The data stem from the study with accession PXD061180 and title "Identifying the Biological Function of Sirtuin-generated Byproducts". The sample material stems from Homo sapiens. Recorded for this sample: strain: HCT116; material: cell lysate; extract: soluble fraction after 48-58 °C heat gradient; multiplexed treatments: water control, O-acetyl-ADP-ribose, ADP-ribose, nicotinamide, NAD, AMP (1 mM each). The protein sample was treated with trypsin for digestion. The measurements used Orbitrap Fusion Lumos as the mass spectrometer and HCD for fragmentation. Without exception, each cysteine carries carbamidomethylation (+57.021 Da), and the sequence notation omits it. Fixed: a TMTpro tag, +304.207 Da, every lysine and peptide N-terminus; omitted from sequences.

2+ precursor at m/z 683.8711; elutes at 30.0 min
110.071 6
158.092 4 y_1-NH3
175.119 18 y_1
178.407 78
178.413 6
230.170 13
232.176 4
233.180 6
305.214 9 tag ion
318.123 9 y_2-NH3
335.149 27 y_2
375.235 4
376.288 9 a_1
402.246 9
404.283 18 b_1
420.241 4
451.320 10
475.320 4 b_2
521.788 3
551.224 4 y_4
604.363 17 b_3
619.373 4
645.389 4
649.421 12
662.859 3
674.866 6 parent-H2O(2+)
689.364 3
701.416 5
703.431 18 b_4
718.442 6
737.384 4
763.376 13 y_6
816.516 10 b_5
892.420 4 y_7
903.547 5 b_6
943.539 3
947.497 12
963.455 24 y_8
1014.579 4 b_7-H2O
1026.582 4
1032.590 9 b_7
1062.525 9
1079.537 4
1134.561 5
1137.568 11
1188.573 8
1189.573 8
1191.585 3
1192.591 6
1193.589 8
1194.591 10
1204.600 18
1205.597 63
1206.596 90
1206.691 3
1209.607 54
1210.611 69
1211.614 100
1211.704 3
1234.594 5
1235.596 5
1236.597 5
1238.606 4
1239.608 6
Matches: {"VAEVLSECR": "very high, 99%"}
Chemical formula: C51[13C]7H100N14[15N]2O19S
Calculated mass: 1365.7247 Da
Cleavages seen: 8 of 8
Protein: Short transient receptor potential channel 4-associated protein (TRPC4AP, Q8TEL6)
Protein positions: 646-654
Species: Homo sapiens